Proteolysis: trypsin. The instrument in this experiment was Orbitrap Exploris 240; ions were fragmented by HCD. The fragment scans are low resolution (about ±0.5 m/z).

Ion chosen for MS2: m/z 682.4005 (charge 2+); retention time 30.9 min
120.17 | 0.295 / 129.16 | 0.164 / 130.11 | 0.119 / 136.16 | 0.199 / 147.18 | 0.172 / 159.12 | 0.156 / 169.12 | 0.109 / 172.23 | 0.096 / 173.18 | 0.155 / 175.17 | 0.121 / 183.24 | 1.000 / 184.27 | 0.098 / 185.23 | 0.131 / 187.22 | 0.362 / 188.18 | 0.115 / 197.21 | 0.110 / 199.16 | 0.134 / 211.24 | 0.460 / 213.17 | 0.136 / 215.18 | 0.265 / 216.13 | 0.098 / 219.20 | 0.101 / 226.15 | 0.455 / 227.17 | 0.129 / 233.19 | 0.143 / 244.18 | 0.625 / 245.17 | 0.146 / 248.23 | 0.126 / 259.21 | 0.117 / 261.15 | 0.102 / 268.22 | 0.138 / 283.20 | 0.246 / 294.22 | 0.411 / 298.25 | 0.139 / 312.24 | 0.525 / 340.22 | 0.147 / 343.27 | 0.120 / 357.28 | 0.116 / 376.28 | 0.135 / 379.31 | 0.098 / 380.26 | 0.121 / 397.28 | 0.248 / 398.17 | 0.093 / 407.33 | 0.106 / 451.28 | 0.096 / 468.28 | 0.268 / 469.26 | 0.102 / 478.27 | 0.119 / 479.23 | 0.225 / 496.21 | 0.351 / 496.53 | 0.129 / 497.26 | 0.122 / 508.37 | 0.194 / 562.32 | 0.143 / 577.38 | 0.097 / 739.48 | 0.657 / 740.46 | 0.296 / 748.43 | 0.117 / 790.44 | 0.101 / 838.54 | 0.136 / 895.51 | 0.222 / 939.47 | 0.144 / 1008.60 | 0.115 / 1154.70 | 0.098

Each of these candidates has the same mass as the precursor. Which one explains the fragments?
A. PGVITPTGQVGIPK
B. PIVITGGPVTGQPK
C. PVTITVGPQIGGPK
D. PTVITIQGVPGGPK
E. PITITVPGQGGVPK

Answer: E
Match counts for b and y ions: 4 for A, 4 for B, 4 for C, 5 for D and 9 for E.

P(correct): 99%
Peak identities:
129.16  y1-H2O
147.18  y1
183.24  a2
211.24  b2
226.15  y2-H2O
244.18  y2
294.22  b3-H2O
312.24  b3
343.27  y3
397.28  a4
407.33  b4-H2O
508.37  b5-H2O
577.38  y12^2
739.48  y8
740.46  y8 13C
838.54  y9
939.47  y10